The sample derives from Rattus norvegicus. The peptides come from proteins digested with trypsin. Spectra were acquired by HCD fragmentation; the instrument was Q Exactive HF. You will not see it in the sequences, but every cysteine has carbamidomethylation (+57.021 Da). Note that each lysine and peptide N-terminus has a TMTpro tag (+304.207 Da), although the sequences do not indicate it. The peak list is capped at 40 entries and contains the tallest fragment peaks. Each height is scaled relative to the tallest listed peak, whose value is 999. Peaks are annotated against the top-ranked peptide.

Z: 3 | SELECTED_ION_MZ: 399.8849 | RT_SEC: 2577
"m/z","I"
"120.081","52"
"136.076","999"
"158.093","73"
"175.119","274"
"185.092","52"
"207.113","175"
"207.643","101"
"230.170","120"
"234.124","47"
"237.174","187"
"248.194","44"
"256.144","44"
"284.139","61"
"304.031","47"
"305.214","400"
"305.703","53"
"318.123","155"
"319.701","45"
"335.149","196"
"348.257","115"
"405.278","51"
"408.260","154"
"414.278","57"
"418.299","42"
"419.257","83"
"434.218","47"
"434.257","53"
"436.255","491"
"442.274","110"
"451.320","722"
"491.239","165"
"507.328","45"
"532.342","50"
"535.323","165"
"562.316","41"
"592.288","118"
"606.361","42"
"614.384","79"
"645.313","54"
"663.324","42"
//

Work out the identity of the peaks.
[(158.093, "y1-NH3"), (175.119, "y1"), (305.214, "intact tag"), (318.123, "y2-NH3"), (335.149, "y2"), (408.260, "a1"), (434.218, "y3"), (436.255, "b1"), (491.239, "y4"), (507.328, "a2"), (535.323, "b2"), (592.288, "y5"), (606.361, "b3"), (645.313, "y6-H2O"), (663.324, "y6")]

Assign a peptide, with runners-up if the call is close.
  MVATGVCR (0.99)

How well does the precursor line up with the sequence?
Theoretical m/z = 399.8850, thus error = -0.1 ppm.